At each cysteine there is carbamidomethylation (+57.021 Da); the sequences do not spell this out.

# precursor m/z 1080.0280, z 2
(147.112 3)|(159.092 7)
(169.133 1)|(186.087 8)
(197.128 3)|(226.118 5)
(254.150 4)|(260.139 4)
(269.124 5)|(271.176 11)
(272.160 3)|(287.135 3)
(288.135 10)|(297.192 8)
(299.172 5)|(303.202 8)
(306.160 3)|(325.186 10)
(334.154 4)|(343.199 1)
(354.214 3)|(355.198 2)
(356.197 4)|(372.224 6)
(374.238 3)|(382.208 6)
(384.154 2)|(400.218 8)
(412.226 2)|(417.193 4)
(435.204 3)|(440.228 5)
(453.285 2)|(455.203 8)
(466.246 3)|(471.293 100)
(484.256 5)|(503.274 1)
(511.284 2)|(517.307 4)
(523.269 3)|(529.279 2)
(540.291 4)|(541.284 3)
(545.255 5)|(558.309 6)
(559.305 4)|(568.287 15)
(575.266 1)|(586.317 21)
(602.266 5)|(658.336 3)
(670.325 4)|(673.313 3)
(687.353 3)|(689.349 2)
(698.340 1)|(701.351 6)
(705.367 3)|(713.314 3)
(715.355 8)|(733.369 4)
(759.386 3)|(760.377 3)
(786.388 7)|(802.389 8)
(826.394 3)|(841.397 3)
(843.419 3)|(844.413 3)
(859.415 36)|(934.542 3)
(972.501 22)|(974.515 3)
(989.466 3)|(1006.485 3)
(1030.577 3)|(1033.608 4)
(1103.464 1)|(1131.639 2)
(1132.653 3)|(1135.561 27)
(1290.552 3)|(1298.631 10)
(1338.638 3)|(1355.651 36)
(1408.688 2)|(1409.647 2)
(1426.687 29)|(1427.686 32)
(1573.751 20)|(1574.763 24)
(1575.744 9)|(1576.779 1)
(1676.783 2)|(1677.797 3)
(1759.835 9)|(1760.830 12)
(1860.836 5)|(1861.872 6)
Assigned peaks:
- y1, 147.112
- y3, 303.202
- y4, 374.238
- y5, 471.293
- y6, 586.317
- y7, 701.351
- y8, 802.389
- y9, 859.415
- y10, 972.501
- y11, 1135.561
- y11^2, 568.287
- y12, 1298.631
- y13, 1355.651
- y14, 1426.687
- y16, 1759.835
- b3, 186.087
- b4, 299.172
- b5, 400.218
- b7, 733.369
- b15, 1573.751
- y9-H2O, 841.397
- y13-NH3, 1338.638
- y14-H2O, 1408.688
- y14-NH3, 1409.647
- b5-H2O, 382.208
- b7-H2O, 715.355
- b8-H2O, 786.388
- b9-H2O, 843.419
- b10-H2O, 1006.485
- a4, 271.176
- a5, 372.224
- internal PAG, 226.118
- internal GLT-H2O, 254.150
- internal TW-CO, 260.139
- internal GLT, 272.160
- internal TW, 288.135
- internal WF-CO, 306.160
- internal PAGV, 325.186
- internal WF, 334.154
- internal AGLT, 343.199
- internal GYY, 384.154
- internal TWF-H2O, 417.193
- internal TWF, 435.204
- imm(W), 159.092
- y14 isotope, 1427.686
- b15 isotope, 1574.763
- y16 isotope, 1760.830
Peptide call: GAGLTWFAGYYLGTDDPAGVK
Chance of being right: 99%
Modifications: none | Molecular formula: C101H143N23O30 | Error: +2.0 ppm | Source protein: Porin (Bd0425, Q6MQN6) | Residues: 198-218 | Species: Bdellovibrio bacteriovorus | Neutral mass: 2158.041 Da | Order not shown by the fragments: G1-G3, W6-F7, G19-V20

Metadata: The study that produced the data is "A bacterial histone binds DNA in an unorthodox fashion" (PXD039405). The digest was prepared with trypsin. Precursors were fragmented using HCD.